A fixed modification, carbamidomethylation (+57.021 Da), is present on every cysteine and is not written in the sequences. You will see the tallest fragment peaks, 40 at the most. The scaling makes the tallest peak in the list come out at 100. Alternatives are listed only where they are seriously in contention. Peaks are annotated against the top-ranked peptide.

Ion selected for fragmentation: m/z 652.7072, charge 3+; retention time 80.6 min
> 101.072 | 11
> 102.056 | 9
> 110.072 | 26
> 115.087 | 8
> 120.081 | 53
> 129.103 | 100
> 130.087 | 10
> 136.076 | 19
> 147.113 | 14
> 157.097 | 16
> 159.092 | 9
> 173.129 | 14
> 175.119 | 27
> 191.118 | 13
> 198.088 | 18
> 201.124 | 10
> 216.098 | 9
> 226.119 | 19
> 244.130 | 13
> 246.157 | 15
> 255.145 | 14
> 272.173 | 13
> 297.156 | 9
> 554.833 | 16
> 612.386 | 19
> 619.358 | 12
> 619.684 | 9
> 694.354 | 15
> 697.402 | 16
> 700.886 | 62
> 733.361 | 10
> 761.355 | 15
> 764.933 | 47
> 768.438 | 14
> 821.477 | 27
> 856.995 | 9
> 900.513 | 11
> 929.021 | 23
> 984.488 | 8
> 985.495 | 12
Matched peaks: [(175.119, "y1"), (272.173, "y2"), (697.402, "y6"), (768.438, "y7"), (554.833, "y10 2+"), (619.358, "y11 2+"), (700.886, "y12 2+"), (764.933, "y13 2+"), (821.477, "y14 2+"), (856.995, "y15 2+"), (900.513, "y16 2+"), (929.021, "y17 2+"), (619.684, "y17 3+"), (157.097, "b2"), (244.130, "b3"), (255.145, "y2-NH3"), (226.119, "b3-H2O"), (297.156, "b4-H2O"), (129.103, "a2"), (173.129, "int VT-CO"), (198.088, "int GSA-H2O"), (201.124, "int VT"), (216.098, "int GSA"), (101.072, "Q immonium"), (102.056, "E immonium"), (136.076, "Y immonium")]
Sequence: VGSALKYEALRAPVTQPR (confident)
Mass error: +2.3 ppm; Taxon: Homo sapiens; Observed mass: 1955.100 Da; Order not fixed by the main ion series: A9-R11, P13-Q16

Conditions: Derived from Homo sapiens. Peptides were produced with trypsin as the protease. The experiment used HCD for fragmentation.